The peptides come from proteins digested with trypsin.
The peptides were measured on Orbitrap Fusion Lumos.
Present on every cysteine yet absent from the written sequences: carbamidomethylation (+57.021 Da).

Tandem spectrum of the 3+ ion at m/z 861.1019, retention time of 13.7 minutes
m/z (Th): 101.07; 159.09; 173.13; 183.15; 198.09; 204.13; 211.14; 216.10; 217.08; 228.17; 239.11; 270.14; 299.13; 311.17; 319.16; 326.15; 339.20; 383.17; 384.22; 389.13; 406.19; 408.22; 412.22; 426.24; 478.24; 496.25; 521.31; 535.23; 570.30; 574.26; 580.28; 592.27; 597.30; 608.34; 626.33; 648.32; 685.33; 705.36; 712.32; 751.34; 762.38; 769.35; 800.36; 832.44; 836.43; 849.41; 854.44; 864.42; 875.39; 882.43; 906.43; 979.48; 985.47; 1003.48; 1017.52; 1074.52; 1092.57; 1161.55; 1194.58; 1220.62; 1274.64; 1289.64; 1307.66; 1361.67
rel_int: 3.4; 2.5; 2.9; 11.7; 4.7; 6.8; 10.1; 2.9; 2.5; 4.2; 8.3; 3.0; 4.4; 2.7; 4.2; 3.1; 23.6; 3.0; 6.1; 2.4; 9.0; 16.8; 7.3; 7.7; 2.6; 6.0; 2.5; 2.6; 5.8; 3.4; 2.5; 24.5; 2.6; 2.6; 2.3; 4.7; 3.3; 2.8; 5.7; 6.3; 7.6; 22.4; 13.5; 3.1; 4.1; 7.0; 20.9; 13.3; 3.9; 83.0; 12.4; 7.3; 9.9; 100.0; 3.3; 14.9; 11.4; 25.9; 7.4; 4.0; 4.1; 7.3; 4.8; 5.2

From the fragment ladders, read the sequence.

The precursor, m/z 861.1019 with charge state 3+, has neutral mass 2580.284 Da.

y series, C-terminal residue first, counted from water plus a proton (19.018):
y2 204.13: +185.11 = maybe G + K; order not shown
y3 319.16: +115.03 = D
y4 406.19: +87.03 = S
y5 592.27: +186.08 = W
y6 705.36: +113.09 = L/I
y7 762.38: +57.02 = G
y8 849.41: +87.03 = S
y9 906.43: +57.02 = G
y10 1003.48: +97.05 = P
y11 1074.52: +71.04 = A
y12 1161.55: +87.03 = S
y13 1274.64: +113.09 = L/I
y14 1361.67: +87.03 = S
The whole peptide (MH+) lies 1219.62 above the last y ion, matching an unassigned stretch

b ladder from the N-terminus, baseline proton = 1.007:
b2 239.11: +238.10 = maybe H + T; order not shown
b3 326.15: +87.04 = S
b4 383.17: +57.02 = G
b5 496.25: +113.08 = L/I
b6 597.30: +101.05 = T
b7 712.32: +115.02 = D
b8 769.35: +57.03 = G
b9 882.43: +113.08 = L/I
b10 979.48: +97.05 = P
b11 1092.57: +113.09 = L/I
b12 1220.62: +128.05 = Q
b13 1307.66: +87.04 = S

The steps fix [gap 238.10]SGLTDGLPLQSLSAPGSGLWSD[gap 185.11], where a mass stands for residues that they leave open. Read L as L or I.

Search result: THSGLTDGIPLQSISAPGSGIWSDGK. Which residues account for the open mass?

TH weighs 238.107, for the gap of 238.10.
GK weighs 185.116, for the gap of 185.11.
Its calculated mass is 2580.282 Da, and the precursor gives 2580.284.

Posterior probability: 0.99
Ions assigned: {"101.07": "immonium Q", "159.09": "immonium W", "183.15": "internal IP-CO", "198.09": "internal QS-H2O", "204.13": "y2", "211.14": "internal IP", "216.10": "internal QS", "217.08": "internal TD", "239.11": "b2", "299.13": "internal PGSG", "319.16": "y3", "326.15": "b3", "339.20": "internal PLQ", "383.17": "b4", "406.19": "y4", "412.22": "internal PGSGI", "426.24": "internal PLQS", "478.24": "b5-H2O", "496.25": "b5", "574.26": "y5-H2O", "592.27": "y5", "597.30": "b6", "705.36": "y6", "712.32": "b7", "751.34": "b8-H2O", "762.38": "y7", "769.35": "b8", "849.41": "y8", "854.44": "a9", "864.42": "b9-H2O", "882.43": "b9", "906.43": "y9", "979.48": "b10", "985.47": "y10-H2O", "1003.48": "y10", "1074.52": "y11", "1092.57": "b11", "1161.55": "y12", "1220.62": "b12", "1274.64": "y13", "1289.64": "b13-H2O", "1307.66": "b13", "1361.67": "y14"}